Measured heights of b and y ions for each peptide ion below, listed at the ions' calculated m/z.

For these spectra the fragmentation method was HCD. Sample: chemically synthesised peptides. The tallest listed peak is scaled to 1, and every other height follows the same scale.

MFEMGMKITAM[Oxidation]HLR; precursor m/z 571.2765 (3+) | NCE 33
175.119 (0.608)[y1] 213.135 (0.022)[y3++] 279.116 (0.274)[b2] 288.203 (0.059)[y2] 408.159 (0.154)[b3]
425.262 (0.164)[y3] 429.237 (0.027)[y7++] 493.284 (0.111)[y8++] 558.804 (0.049)[y9++] 572.297 (0.051)[y4]
587.315 (0.206)[y10++] 643.334 (0.105)[y5] 652.835 (0.365)[y11++] 717.357 (0.518)[y12++] 744.382 (0.324)[y6]
769.355 (1.000)[b13++] 790.891 (0.406)[y13++] 857.466 (0.188)[y7] 985.561 (0.072)[y8] 1173.623 (0.026)[y10]
1287.560 (0.021)[b11]

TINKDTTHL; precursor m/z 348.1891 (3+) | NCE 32
132.102 (0.201)[y1] 215.139 (0.071)[b2] 269.161 (1.000)[y2] 357.693 (0.156)[y6++] 370.208 (0.287)[y3]
414.714 (0.245)[y7++] 471.256 (0.387)[y4] 586.283 (0.655)[y5] 714.378 (0.247)[y6] 828.421 (0.119)[y7]

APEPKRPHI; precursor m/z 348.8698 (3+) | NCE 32
132.102 (0.105)[y1] 169.097 (0.052)[b2] 269.161 (0.099)[y2] 325.708 (0.022)[y5++] 366.214 (0.162)[y3]
374.235 (0.634)[y6++] 487.283 (0.053)[y8++] 522.315 (0.132)[y4] 650.410 (0.224)[y5] 747.462 (1.000)[y6]
876.505 (0.115)[y7]

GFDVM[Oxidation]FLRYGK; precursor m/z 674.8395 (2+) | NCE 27
147.113 (0.130)[y1] 204.134 (0.180)[y2] 205.097 (0.252)[b2] 320.124 (1.000)[b3] 367.198 (0.344)[y3]
419.193 (0.189)[b4] 465.747 (0.146)[y7++] 491.744 (0.018)[b8++] 515.281 (0.812)[y8++] 523.299 (0.485)[y4]
566.228 (0.110)[b5] 572.795 (0.714)[y9++] 601.787 (0.014)[b10++] 636.383 (0.371)[y5] 646.329 (0.113)[y10++]
713.296 (0.062)[b6] 783.451 (0.764)[y6] 826.380 (0.060)[b7] 930.487 (0.875)[y7] 982.482 (0.227)[b8]
1029.555 (0.174)[y8] 1144.582 (0.251)[y9] 1145.545 (0.208)[b9] 1202.566 (0.140)[b10]

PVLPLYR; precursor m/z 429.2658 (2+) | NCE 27
175.119 (0.037)[y1] 197.128 (0.677)[b2] 274.663 (0.065)[y4++] 310.213 (0.156)[b3] 331.205 (0.040)[y5++]
338.182 (0.013)[y2] 407.265 (0.007)[b4] 451.266 (0.025)[y3] 548.319 (1.000)[y4] 661.403 (0.753)[y5]
760.472 (0.216)[y6]

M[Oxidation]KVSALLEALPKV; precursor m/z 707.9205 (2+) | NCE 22
118.086 (0.049)[y1] 246.181 (0.048)[y2] 276.138 (0.480)[b2] 343.234 (1.000)[y3] 375.206 (0.528)[b3]
456.318 (0.160)[y4] 462.238 (0.078)[b4] 480.265 (0.036)[b9++] 527.355 (0.127)[y5] 533.275 (0.169)[b5]
634.403 (0.029)[y12++] 646.359 (0.145)[b6] 649.381 (0.192)[b12++] 656.398 (0.153)[y6] 759.443 (0.128)[b7]
769.482 (0.118)[y7] 882.566 (0.124)[y8] 888.486 (0.118)[b8] 953.603 (0.086)[y9] 959.523 (0.171)[b9]
1040.635 (0.599)[y10] 1072.607 (0.800)[b10] 1139.703 (0.421)[y11]

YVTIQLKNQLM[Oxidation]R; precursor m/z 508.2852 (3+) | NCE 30
175.119 (0.085)[y1] 263.139 (0.280)[b2] 322.154 (0.052)[y2] 339.174 (0.006)[y5++] 364.187 (0.052)[b3]
403.221 (0.048)[y6++] 435.238 (0.053)[y3] 459.763 (0.078)[y7++] 477.271 (0.007)[b4] 523.792 (0.193)[y8++]
563.297 (0.060)[y4] 580.334 (0.203)[y9++] 630.858 (1.000)[y10++] 677.340 (0.249)[y5] 680.392 (0.211)[y11++]
805.435 (0.186)[y6] 918.519 (0.155)[y7] 1046.578 (0.125)[y8]

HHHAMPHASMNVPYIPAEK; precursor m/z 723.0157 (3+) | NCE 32
138.066 (0.003)[b2++] 147.113 (0.064)[y1] 242.114 (0.020)[b4++] 275.125 (0.513)[b2] 276.155 (0.102)[y2]
307.634 (0.019)[b5++] 347.193 (0.053)[y3] 356.161 (0.044)[b6++] 409.226 (0.041)[y7++] 412.184 (0.038)[b3]
424.690 (0.168)[b7++] 444.245 (1.000)[y4] 460.209 (0.134)[b8++] 483.221 (0.051)[b4] 503.725 (0.110)[b9++]
557.329 (0.074)[y5] 569.245 (0.037)[b10++] 614.262 (0.198)[b5] 626.267 (0.350)[b11++] 675.801 (0.236)[b12++]
711.314 (0.041)[b6] 720.393 (0.026)[y6] 724.327 (0.048)[b13++] 728.866 (0.019)[y13++] 777.393 (0.030)[y14++]
805.859 (0.071)[b14++] 817.445 (0.362)[y7] 848.373 (0.039)[b7] 862.401 (0.031)[b15++] 878.431 (0.007)[y16++]
916.514 (0.028)[y8] 919.410 (0.023)[b8] 946.961 (0.044)[y17++] 1006.442 (0.006)[b9] 1015.490 (0.035)[y18++]
1030.557 (0.031)[y9] 1161.597 (0.023)[y10] 1248.629 (0.044)[y11] 1251.526 (0.019)[b11] 1319.666 (0.032)[y12]
1350.594 (0.031)[b12] 1553.778 (0.021)[y14]

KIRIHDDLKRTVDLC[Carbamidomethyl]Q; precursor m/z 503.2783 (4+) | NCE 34
147.076 (0.795)[y1] 307.107 (0.055)[y2] 324.719 (0.091)[b5++] 382.232 (0.100)[b6++] 439.746 (0.189)[b7++]
492.632 (0.065)[b12+++] 496.288 (0.047)[b8++] 530.974 (1.000)[b13+++] 568.669 (0.760)[b14+++] 622.012 (0.165)[b15+++]
738.444 (0.055)[b12++] 763.457 (0.047)[b6] 795.957 (0.803)[b13++] 852.499 (0.300)[b14++]

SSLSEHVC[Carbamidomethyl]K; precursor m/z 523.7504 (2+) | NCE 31
147.113 (0.221)[y1] 175.071 (0.303)[b2] 288.155 (0.028)[b3] 307.143 (0.323)[y2] 375.187 (0.028)[b4]
380.176 (0.132)[y6++] 406.212 (0.154)[y3] 436.718 (0.595)[y7++] 480.234 (0.266)[y8++] 543.271 (0.250)[y4]
641.289 (0.075)[b6] 672.313 (0.197)[y5] 740.357 (0.121)[b7] 759.345 (1.000)[y6] 872.429 (0.456)[y7]
900.388 (0.127)[b8] 959.461 (0.057)[y8]

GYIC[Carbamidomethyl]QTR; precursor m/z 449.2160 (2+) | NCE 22
175.119 (0.029)[y1] 221.092 (0.296)[b2] 276.167 (0.056)[y2] 282.632 (0.033)[y4++] 334.176 (0.101)[b3]
339.174 (0.615)[y5++] 404.225 (0.163)[y3] 420.705 (0.059)[y6++] 494.207 (0.018)[b4] 564.256 (1.000)[y4]
622.265 (0.011)[b5] 677.340 (0.740)[y5] 723.313 (0.003)[b6]

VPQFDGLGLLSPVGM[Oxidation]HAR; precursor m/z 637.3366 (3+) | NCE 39
175.119 (0.369)[y1] 192.111 (0.041)[y3++] 197.128 (0.302)[b2] 246.156 (0.197)[y2] 265.629 (0.012)[y4++]
294.140 (0.100)[y5++] 325.187 (0.117)[b3] 343.674 (0.118)[y6++] 383.215 (0.310)[y3] 392.200 (0.742)[y7++]
435.716 (0.181)[y8++] 492.258 (0.009)[y9++] 530.250 (0.079)[y4] 587.272 (1.000)[y5] 587.282 (1.000)[b5]
644.304 (0.237)[b6] 686.340 (0.421)[y6] 757.388 (0.081)[b7] 783.393 (0.834)[y7] 814.409 (0.563)[b8]
870.425 (0.375)[y8] 927.493 (0.192)[b9] 983.509 (0.089)[y9] 1040.578 (0.012)[b10] 1096.593 (0.008)[y10]
1153.615 (0.019)[y11]